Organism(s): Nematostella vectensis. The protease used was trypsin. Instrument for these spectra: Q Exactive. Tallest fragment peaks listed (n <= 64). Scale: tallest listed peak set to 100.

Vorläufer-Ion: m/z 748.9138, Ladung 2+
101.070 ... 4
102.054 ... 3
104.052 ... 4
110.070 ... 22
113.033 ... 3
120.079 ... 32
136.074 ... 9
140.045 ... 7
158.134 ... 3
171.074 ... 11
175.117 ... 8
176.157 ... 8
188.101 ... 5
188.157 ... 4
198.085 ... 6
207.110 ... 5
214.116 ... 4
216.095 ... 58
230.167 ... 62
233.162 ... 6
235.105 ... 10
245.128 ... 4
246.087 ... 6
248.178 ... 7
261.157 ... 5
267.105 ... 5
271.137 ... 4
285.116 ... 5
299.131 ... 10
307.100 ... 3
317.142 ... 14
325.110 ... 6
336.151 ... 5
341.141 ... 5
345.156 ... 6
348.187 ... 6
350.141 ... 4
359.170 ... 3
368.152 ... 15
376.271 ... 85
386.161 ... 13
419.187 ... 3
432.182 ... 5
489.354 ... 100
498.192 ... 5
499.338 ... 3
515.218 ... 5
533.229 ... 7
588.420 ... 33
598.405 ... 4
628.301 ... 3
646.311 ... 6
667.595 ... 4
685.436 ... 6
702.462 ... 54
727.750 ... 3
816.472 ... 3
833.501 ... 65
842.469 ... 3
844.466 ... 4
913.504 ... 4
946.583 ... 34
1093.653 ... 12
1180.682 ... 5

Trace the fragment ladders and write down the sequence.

The 2+ precursor at m/z 748.9138 corresponds to a neutral mass of 1495.813 Da.

y series, reading in from the C-terminus, initial value water plus a proton (19.018):
y1 376.271: +357.253 = K(+229.16)
y2 489.354: +113.083 = L/I
y3 588.420: +99.066 = V
y4 702.462: +114.042 = N
y5 833.501: +131.039 = M
y6 946.583: +113.082 = L/I
y7 1093.653: +147.070 = F
y8 1180.682: +87.029 = S
Gap between the last y ion and the whole peptide (MH+): 316.14 = a gap that fits C(+57.02) + R (order open)

We read the b series from the N-terminus, starting from a proton (1.007):
b2 216.095: +215.088 = a gap that fits N + T, or Q + S (order open)
b3 317.142: +101.047 = T

Combined: (215.088 Da)TSFLMNVLK[+229.1629]. These steps give only the mass of each gap. L is written for L/I.

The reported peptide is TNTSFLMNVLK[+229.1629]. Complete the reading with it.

The gap of 215.088 is TN, calculated 215.091.
The whole peptide comes to 1495.827 Da, against 1495.813 measured.

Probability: 0.99
Peak labels:
104.052	immonium M
120.079	immonium F
188.101	a2
198.085	b2-H2O
207.110	int SF-CO
214.116	int NV
216.095	b2
230.167	intact tag
233.162	int FL-CO
235.105	int SF
245.128	int LM
246.087	int MN
261.157	int FL
299.131	b3-H2O
317.142	b3
336.151	int TSF
345.156	int MNV
348.187	int SFL
359.170	int LMN
376.271	y1
386.161	b4-H2O
489.354	y2
533.229	b5-H2O
588.420	y3
646.311	b6-H2O
685.436	y4-NH3
702.462	y4
816.472	y5-NH3
833.501	y5
946.583	y6
1093.653	y7
1180.682	y8